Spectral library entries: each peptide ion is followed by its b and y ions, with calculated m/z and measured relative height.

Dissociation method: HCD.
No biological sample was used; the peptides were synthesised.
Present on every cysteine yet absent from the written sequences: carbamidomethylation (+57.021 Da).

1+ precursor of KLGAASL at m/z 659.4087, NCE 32
mz=132.1019 int=6 y1
mz=219.1339 int=50 y2
mz=242.1863 int=20 b2
mz=290.1711 int=24 y3
mz=299.2078 int=23 b3
mz=370.2449 int=58 b4
mz=418.2296 int=26 y5
mz=441.2820 int=100 b5
mz=528.3140 int=62 b6
mz=531.3137 int=27 y6

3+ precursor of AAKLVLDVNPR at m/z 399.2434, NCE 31
mz=136.5895 int=3 y2 2+
mz=143.0815 int=12 b2
mz=175.1190 int=36 y1
mz=193.6110 int=1 y3 2+
mz=243.1452 int=4 y4 2+
mz=271.1765 int=13 b3
mz=272.1717 int=89 y2
mz=356.2236 int=3 b7 2+
mz=384.2605 int=44 b4
mz=386.2146 int=100 y3
mz=483.3289 int=77 b5
mz=485.2831 int=70 y4
mz=527.3244 int=5 y9 2+
mz=562.8430 int=3 y10 2+
mz=596.4130 int=11 b6
mz=600.3100 int=97 y5
mz=711.4399 int=28 b7
mz=713.3940 int=16 y6
mz=810.5084 int=3 b8
mz=812.4625 int=8 y7
mz=925.5466 int=8 y8

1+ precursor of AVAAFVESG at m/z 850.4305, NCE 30
mz=163.0713 int=3 y2
mz=171.1128 int=17 b2
mz=242.1499 int=68 b3
mz=292.1139 int=11 y3
mz=313.1870 int=93 b4
mz=391.1823 int=6 y4
mz=460.2554 int=100 b5
mz=538.2507 int=4 y5
mz=559.3239 int=21 b6
mz=680.3250 int=1 y7
mz=688.3665 int=6 b7

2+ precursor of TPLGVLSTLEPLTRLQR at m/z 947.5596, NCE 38
mz=175.1190 int=77 y1
mz=199.1077 int=42 b2
mz=303.1775 int=10 y2
mz=312.1918 int=29 b3
mz=369.2133 int=97 b4
mz=416.2616 int=23 y3
mz=468.2816 int=68 b5
mz=572.3627 int=3 y4
mz=581.3657 int=23 b6
mz=613.8644 int=3 y10 2+
mz=657.3804 int=16 y11 2+
mz=668.3978 int=3 b7
mz=713.9225 int=19 y12 2+
mz=763.4567 int=13 y13 2+
mz=769.4454 int=6 b8
mz=791.9674 int=32 y14 2+
mz=848.5094 int=13 y15 2+
mz=883.5472 int=100 y7
mz=897.0358 int=68 y16 2+
mz=1011.5721 int=13 b10
mz=1012.5898 int=19 y8
mz=1108.6249 int=29 b11
mz=1125.6738 int=13 y9
mz=1226.7216 int=16 y10
mz=1313.7535 int=29 y11
mz=1426.8376 int=26 y12
mz=1582.9275 int=6 y14

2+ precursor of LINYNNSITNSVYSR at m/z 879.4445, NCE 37
mz=175.1190 int=47 y1
mz=227.1754 int=62 b2
mz=262.1510 int=26 y2
mz=341.2183 int=50 b3
mz=425.2143 int=74 y3
mz=524.2827 int=19 y4
mz=611.3148 int=28 y5
mz=725.3577 int=43 y6
mz=826.4053 int=100 y7
mz=939.4894 int=35 y8
mz=1026.5215 int=45 y9
mz=1140.5643 int=63 y10
mz=1254.6073 int=59 y11
mz=1417.6707 int=23 y12
mz=1531.7135 int=17 y13

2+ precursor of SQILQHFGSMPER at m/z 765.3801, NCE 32
mz=175.1190 int=30 y1
mz=216.0979 int=100 b2
mz=329.1819 int=52 b3
mz=401.2143 int=17 y3
mz=442.2660 int=12 b4
mz=480.7214 int=15 y8 2+
mz=601.2928 int=11 y10 2+
mz=657.8348 int=10 y11 2+
mz=676.3083 int=34 y6
mz=707.3835 int=10 b6
mz=823.3767 int=45 y7
mz=854.4519 int=6 b7
mz=960.4356 int=69 y8
mz=1088.4941 int=56 y9
mz=1201.5782 int=33 y10
mz=1314.6624 int=19 y11

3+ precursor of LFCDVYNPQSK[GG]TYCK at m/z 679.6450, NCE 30
mz=147.1128 int=12 y1
mz=261.1598 int=33 b2
mz=307.1435 int=24 y2
mz=421.1904 int=9 b3
mz=450.7158 int=3 y6 2+
mz=470.2068 int=17 y3
mz=536.2173 int=8 b4
mz=563.2715 int=100 y8 2+
mz=571.2545 int=28 y4
mz=620.2930 int=13 y9 2+
mz=635.2858 int=11 b5
mz=701.8246 int=7 y10 2+
mz=751.3588 int=4 y11 2+
mz=798.3491 int=6 b6
mz=808.8723 int=5 y12 2+
mz=813.3923 int=15 y5
mz=888.8876 int=15 y13 2+
mz=900.4244 int=54 y6
mz=912.3920 int=6 b7
mz=962.4218 int=4 y14 2+
mz=1028.4829 int=11 y7
mz=1125.5358 int=86 y8
mz=1239.5786 int=19 y9
mz=1402.6420 int=11 y10
mz=1501.7104 int=1 y11

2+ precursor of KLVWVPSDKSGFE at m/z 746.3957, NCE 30
mz=148.0604 int=2 y1
mz=242.1863 int=7 b2
mz=295.1288 int=4 y2
mz=341.2547 int=24 b3
mz=433.6982 int=2 y8 2+
mz=439.1823 int=2 y4
mz=527.3340 int=13 b4
mz=567.2773 int=7 y5
mz=570.8242 int=1 b10 2+
mz=626.4025 int=37 b5
mz=672.8691 int=2 b12 2+
mz=682.3043 int=4 y6
mz=769.3363 int=4 y7
mz=866.3890 int=100 y8
mz=925.5142 int=2 b8
mz=965.4575 int=20 y9
mz=1053.6091 int=1 b9
mz=1151.5367 int=15 y10
mz=1250.6052 int=9 y11
mz=1363.6892 int=3 y12

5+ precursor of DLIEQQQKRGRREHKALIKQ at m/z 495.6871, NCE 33
mz=147.0764 int=100 y1
mz=229.1183 int=42 b2
mz=275.1714 int=9 y2
mz=668.7277 int=3 y16 3+
mz=711.7419 int=6 y17 3+

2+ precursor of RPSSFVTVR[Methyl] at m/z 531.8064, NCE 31
mz=189.1346 int=100 y1
mz=254.1611 int=2 b2
mz=288.2030 int=4 y2
mz=337.6847 int=2 b6 2+
mz=341.1932 int=1 b3
mz=388.2085 int=7 b7 2+
mz=389.2507 int=2 y3
mz=428.2252 int=2 b4
mz=453.7558 int=25 y8 2+
mz=488.3191 int=4 y4
mz=575.2936 int=10 b5
mz=635.3875 int=7 y5
mz=674.3621 int=18 b6
mz=722.4196 int=11 y6
mz=775.4097 int=35 b7
mz=809.4516 int=19 y7
mz=874.4781 int=50 b8
mz=906.5043 int=97 y8

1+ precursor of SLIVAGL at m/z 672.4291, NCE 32
mz=132.1019 int=2 y1
mz=189.1234 int=14 y2
mz=201.1234 int=49 b2
mz=260.1605 int=9 y3
mz=314.2074 int=100 b3
mz=359.2289 int=10 y4
mz=413.2758 int=24 b4
mz=472.3130 int=2 y5
mz=484.3130 int=7 b5
mz=541.3344 int=3 b6

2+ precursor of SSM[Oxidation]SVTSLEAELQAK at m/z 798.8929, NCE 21
mz=147.1128 int=4 y1
mz=218.1499 int=11 y2
mz=322.1067 int=7 b3
mz=346.2085 int=13 y3
mz=409.1388 int=9 b4
mz=459.2926 int=13 y4
mz=508.2072 int=26 b5
mz=588.3351 int=10 y5
mz=609.2549 int=12 b6
mz=659.3723 int=19 y6
mz=696.2869 int=4 b7
mz=711.8609 int=18 y13 2+
mz=755.3769 int=3 y14 2+
mz=788.4149 int=34 y7
mz=809.3710 int=7 b8
mz=901.4989 int=17 y8
mz=938.4135 int=6 b9
mz=988.5309 int=30 y9
mz=1009.4507 int=4 b10
mz=1089.5786 int=100 y10
mz=1138.4933 int=5 b11
mz=1188.6471 int=8 y11
mz=1251.5773 int=4 b12
mz=1275.6791 int=14 y12
mz=1379.6359 int=3 b13
mz=1450.6730 int=2 b14

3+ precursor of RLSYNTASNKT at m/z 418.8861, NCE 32
mz=120.0655 int=51 y1
mz=248.1605 int=25 y2
mz=270.1924 int=13 b2
mz=357.2245 int=75 b3
mz=362.2034 int=14 y3
mz=368.1852 int=7 y7 2+
mz=449.2354 int=46 y4
mz=520.2878 int=100 b4
mz=634.3307 int=83 b5
mz=735.3784 int=17 b6